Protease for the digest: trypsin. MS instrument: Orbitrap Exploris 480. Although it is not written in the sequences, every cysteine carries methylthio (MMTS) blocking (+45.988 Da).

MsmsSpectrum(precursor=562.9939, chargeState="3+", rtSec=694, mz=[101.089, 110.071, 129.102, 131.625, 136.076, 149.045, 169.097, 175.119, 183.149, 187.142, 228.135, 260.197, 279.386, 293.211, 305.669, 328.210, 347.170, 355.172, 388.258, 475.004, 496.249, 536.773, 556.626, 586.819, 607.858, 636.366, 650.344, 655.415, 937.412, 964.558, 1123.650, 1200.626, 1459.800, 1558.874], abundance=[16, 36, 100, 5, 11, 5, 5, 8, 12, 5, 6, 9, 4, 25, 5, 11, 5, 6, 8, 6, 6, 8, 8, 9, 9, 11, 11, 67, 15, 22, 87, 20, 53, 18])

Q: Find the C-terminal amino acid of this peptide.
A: Lysine, written K.

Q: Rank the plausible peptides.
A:
  KVSTGHLATHPAVQLK (confidence 99%)

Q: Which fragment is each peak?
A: 260.197 -> y2, 388.258 -> y3, 655.415 -> y6, 328.210 -> y6 2+, 964.558 -> y9, 607.858 -> y11 2+, 636.366 -> y12 2+, 1459.800 -> y14, 1558.874 -> y15, 305.669 -> b6 2+, 129.102 -> y1-H2O, 228.135 -> b5-H2O 2+, 169.097 -> int(PA), 110.071 -> H immonium

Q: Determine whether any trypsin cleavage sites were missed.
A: Cleavage did not occur after K1; the total is 1.

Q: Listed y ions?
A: y2, y3, y6, y9, y11, y12, y14 and y15.

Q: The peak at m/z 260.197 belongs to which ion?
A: The ion at m/z 260.197 is y2, corresponding to the last 2 residues (LK), charge 1+.